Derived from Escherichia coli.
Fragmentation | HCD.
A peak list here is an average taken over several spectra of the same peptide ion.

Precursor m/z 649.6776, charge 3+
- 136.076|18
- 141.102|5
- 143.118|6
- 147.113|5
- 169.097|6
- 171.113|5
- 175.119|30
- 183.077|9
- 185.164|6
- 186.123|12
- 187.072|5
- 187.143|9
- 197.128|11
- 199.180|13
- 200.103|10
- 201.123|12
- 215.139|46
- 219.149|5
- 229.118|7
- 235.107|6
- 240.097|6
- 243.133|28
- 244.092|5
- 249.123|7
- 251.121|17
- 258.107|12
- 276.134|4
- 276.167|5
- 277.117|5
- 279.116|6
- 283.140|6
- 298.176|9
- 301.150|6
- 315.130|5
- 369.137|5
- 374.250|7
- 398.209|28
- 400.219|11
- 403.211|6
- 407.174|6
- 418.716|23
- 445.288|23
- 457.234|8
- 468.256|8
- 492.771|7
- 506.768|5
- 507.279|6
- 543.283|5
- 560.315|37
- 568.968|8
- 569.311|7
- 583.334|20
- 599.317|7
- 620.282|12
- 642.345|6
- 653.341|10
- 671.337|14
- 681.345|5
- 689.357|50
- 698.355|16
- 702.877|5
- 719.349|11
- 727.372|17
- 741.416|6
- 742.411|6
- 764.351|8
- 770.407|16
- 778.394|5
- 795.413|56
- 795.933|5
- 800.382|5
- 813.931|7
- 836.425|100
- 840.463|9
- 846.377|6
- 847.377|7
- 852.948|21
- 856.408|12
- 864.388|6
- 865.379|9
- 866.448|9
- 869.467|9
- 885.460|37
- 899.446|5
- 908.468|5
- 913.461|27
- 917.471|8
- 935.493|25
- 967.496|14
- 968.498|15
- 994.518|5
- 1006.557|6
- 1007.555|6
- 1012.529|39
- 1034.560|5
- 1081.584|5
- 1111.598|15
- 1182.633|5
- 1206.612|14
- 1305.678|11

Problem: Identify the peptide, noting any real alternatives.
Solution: LEN[+0.9840]GKVVGDVVFEDAAKR
Certainty: firm, 99%
Competing matches: -

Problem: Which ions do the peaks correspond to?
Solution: 836.425 y7; 689.357 y6; 215.139 a2; 1012.529 b10; 885.460 a9; 560.315 y5; 175.119 y1; 243.133 b2; 913.461 b9; 935.493 y8; 445.288 y4; 418.716 y7²⁺; 852.948 y16²⁺; 1111.598 b11; 1206.612 y11; 258.107 int DAA; 186.123 int GK; 1305.678 y12; 400.219 int N[+0.9840]GKV; 653.341 y12²⁺; 568.968 y16³⁺; 457.234 b9²⁺; 917.471 y17²⁺; 249.123 int FE-CO; 374.250 y3; 569.311 y16³⁺ isotope; 301.150 int N[+0.9840]GK; 642.345 b6; 507.279 b10²⁺ isotope; 741.416 b7; 187.072 int DA; 702.877 y13²⁺; 994.518 b10-H2O; 908.468 y17-H2O²⁺; 1034.560 y9; 506.768 b10²⁺; 277.117 int FE